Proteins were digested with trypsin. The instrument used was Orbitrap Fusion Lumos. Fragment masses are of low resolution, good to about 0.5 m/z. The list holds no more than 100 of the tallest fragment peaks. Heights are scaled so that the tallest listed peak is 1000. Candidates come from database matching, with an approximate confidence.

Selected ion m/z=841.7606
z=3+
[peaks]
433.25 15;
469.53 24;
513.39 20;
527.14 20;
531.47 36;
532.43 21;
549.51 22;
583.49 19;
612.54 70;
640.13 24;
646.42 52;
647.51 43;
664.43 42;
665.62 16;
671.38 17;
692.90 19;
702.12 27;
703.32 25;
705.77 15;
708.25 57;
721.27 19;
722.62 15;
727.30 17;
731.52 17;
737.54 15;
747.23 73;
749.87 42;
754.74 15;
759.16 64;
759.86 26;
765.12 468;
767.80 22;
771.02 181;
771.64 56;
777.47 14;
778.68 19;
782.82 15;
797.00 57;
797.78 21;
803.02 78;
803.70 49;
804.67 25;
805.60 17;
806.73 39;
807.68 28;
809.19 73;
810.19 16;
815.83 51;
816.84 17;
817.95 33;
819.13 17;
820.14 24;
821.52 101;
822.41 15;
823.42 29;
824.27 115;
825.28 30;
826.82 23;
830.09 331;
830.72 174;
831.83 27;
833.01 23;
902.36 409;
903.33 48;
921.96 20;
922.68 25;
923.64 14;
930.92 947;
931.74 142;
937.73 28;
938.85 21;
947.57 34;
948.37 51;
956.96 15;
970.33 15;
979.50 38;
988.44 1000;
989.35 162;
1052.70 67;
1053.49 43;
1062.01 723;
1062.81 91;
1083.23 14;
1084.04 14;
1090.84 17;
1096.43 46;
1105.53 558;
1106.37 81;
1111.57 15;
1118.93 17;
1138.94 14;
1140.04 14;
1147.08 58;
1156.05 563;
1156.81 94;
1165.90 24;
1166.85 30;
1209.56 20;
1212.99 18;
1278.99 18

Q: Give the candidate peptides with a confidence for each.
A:
1) VNTSFDGPNVDVLIDMGHPLLNR [0.99]

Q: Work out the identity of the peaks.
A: 902.36 (y_16^2), 930.92 (y_17^2), 988.44 (y_18^2), 1105.53 (y_20^2), 1156.05 (y_21^2), 771.02 (y_21^3), 664.43 (b_6), 1062.01 (y_19^2 or b_20^2), 665.62 (b_6+i)

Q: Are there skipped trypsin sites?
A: None were missed.

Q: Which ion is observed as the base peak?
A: What appears at m/z 988.44 is y_18^2, namely the last 18 residues (DGPNVDVLIDMGHPLLNR), charge 2+.

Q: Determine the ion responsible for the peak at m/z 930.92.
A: mz=930.92; ion=y_17^2; description=the last 17 residues (GPNVDVLIDMGHPLLNR), charge 2+

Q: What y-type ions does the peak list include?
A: y16, y17, y18, y20 and y21.